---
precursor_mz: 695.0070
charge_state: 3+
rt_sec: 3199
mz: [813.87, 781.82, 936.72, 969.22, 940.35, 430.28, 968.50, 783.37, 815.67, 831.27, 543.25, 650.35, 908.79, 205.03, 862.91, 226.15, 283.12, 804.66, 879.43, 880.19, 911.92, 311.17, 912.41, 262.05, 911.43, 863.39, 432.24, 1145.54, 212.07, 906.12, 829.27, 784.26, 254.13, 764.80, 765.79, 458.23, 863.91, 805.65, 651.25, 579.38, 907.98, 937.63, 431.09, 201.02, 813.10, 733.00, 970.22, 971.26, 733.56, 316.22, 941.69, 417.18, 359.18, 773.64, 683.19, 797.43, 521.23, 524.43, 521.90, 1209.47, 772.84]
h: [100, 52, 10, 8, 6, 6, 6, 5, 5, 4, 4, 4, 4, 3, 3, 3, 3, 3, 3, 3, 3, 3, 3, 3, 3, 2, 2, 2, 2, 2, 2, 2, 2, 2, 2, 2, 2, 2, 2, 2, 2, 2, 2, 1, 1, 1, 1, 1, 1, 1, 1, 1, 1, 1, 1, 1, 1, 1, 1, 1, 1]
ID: FGGPVPYRPAEDM(+15.99)AFSVAR (confidence 90%)
Chemical formula: C94H139N25O27S
Calculated monoisotopic mass: 2081.9993 Da
Explained intensity: 42%
Cleavages seen: 9 of 18
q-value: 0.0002
Precursor neutral mass: 2081.999 Da
Assignments: y14++ at 813.87 | y18++ at 968.50 | y6 at 650.35 | b2 at 205.03 | y15++ at 862.91 | y8 at 912.41 | b3 at 262.05 | y16++ at 911.43 | y4 at 432.24 | y13++ at 764.80 | y6 isotope at 651.25

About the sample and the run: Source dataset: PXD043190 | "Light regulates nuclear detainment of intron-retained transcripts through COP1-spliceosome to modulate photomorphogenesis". Species of origin: Arabidopsis thaliana. Sample conditions: genotype: DCS6 overexpression (YFP tag); treatment: immunoprecipitation bait DCS6 (YFP tag). Proteins were subjected to digestion with trypsin. Acquisition: HCD on Orbitrap Fusion. The fragment scans are low resolution (about ±0.5 m/z).